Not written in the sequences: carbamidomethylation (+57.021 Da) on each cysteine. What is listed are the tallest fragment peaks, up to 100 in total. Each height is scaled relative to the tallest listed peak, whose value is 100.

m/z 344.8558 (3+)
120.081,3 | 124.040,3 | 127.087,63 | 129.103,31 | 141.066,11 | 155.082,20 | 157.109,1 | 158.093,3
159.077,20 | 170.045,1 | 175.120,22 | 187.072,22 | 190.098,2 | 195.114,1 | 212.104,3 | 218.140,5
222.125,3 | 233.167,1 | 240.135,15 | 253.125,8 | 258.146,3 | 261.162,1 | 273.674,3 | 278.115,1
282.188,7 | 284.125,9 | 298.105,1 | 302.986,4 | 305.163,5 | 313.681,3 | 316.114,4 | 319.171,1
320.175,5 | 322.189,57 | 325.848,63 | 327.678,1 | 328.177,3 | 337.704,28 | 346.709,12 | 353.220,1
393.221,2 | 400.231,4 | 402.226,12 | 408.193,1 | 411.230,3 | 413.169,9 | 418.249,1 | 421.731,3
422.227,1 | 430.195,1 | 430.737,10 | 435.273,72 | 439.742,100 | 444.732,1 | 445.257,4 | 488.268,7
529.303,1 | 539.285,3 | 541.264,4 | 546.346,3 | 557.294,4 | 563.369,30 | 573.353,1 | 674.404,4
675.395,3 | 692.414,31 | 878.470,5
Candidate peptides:
#1 GPGEEKLFR [very strong]
PTMs: none | Theoretical neutral mass: 1031.5400 Da | Precursor mass error: +5.4 ppm | Intensity explained: 86% | Backbone bonds with an ion: 8 of 8
Peak annotations: 439.74 -> y7(2+), 435.27 -> y3, 127.09 -> a2, 325.85 -> y8(3+), 322.19 -> y2, 692.41 -> y5, 563.37 -> y4, 337.70 -> y5-H2O(2+), 187.07 -> GE internal, 175.12 -> y1, 159.08 -> GE-CO internal, 155.08 -> b2, 240.14 -> EK-H2O internal, 346.71 -> y5(2+), 402.23 -> y6-H2O(2+), 430.74 -> y7-H2O(2+), 284.13 -> PGE internal, 413.17 -> PGEE internal, 488.27 -> y8(2+), 282.19 -> y4(2+), 305.16 -> y2-NH3, 878.47 -> y7, 218.14 -> y3(2+), 674.40 -> y5-H2O, 316.11 -> GEE internal, 541.26 -> PGEEK internal, 120.08 -> immonium F, 273.67 -> y4-NH3(2+), 158.09 -> y1-NH3, 411.23 -> y6(2+), 212.10 -> b3, 258.15 -> EK internal, 546.35 -> y4-NH3, 261.16 -> LF internal, 233.17 -> LF-CO internal, 418.25 -> y3-NH3, 157.11 -> y1-H2O, 298.11 -> GEE-H2O internal

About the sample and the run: This sample is of Homo sapiens origin. Precursors were fragmented using HCD.